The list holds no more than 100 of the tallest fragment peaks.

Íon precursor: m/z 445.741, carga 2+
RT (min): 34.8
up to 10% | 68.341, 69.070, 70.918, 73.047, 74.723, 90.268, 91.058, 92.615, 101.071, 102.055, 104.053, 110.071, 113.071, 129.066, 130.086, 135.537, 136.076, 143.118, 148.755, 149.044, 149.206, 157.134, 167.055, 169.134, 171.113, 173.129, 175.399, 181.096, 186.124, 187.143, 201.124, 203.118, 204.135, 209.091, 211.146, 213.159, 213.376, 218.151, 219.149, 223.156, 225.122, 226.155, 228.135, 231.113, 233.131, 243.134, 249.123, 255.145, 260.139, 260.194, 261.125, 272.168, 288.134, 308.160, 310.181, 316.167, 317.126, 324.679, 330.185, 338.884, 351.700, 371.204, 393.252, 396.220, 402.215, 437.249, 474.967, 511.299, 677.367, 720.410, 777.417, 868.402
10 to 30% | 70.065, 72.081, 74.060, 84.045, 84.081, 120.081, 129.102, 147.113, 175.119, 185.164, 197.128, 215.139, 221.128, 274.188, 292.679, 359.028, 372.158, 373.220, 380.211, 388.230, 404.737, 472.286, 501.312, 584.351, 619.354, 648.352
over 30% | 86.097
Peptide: EIM(ox)LNVR - very high, 98%
Mods: oxidation on M3
Monoisotopic mass: 889.4691 Da
Intensity explained: 43%
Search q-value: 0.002
Stretches of unproven order: E1-I2
Matched peaks: y1 = 175.119, y2 = 274.188, y3 = 388.230, y4 = 501.312, y5 = 648.352, y5++ = 324.679, b2 = 243.134, y3-NH3 = 371.204, y5-CH4SO = 584.351, y5-CH4SO++ = 292.679, y5-NH3++ = 316.167, b2-H2O = 225.122, b3-H2O = 372.158, a1 = 102.055, a2 = 215.139, immonium V = 72.081, immonium E-H2O = 84.045, immonium L/I = 86.097, immonium M = 104.053

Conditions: The specimen is from Maribacter sp. MAR_2009_72. The sample: strain: MAR_2009_72 (DSM 29384); material: cells; medium: HaHa_100V with 0.3 g/L casamino acids; treatment: galactose; dose: 2 g/L; time: harvest at OD600 0.25. Digestion was done with trypsin. The mass spectrometer used was Q Exactive HF, with HCD as the fragmentation method.